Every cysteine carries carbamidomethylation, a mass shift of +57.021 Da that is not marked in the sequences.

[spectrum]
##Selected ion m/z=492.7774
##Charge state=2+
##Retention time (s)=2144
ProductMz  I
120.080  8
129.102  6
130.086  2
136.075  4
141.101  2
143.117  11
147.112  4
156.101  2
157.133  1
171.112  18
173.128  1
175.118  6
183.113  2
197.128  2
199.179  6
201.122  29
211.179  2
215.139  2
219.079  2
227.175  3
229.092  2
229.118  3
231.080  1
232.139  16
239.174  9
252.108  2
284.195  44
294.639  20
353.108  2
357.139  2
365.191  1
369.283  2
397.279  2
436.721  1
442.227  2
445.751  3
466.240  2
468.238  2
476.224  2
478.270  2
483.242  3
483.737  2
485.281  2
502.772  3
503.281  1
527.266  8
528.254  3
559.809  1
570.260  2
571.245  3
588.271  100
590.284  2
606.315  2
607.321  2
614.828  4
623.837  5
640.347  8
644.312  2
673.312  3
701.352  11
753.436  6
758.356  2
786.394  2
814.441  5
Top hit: GLLLPGSDGR - 99%
Precursor mass error: +0.3 ppm
Explained intensity: 60%
Protein: 10-formyltetrahydrofolate dehydrogenase (alh-3, G5ECV9)
Position in protein: 286-295
Protein's organism: Caenorhabditis elegans
Precursor neutral mass: 983.540 Da
Stretches of unproven order: G1-L2, P5-D8
Peaks accounted for:
  175.118 y1
  232.139 y2
  588.271 y6
  294.639 y6++
  701.352 y7
  814.441 y8
  171.112 b2
  284.195 b3
  397.279 b4
  570.260 y6-H2O
  571.245 y6-NH3
  143.117 a2
  369.283 a4
  199.179 int(LL-CO)
  227.175 int(LL)
  357.139 int(PGSD)

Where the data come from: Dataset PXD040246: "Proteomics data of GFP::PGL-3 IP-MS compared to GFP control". Taxonomy: Caenorhabditis elegans. Sample details: material: embryos; treatment: heat stress (26 °C); extract: GFP-Trap immunoprecipitation. Digestion enzyme: trypsin. Fragment spectra were generated by HCD and measured on Orbitrap Exploris 480.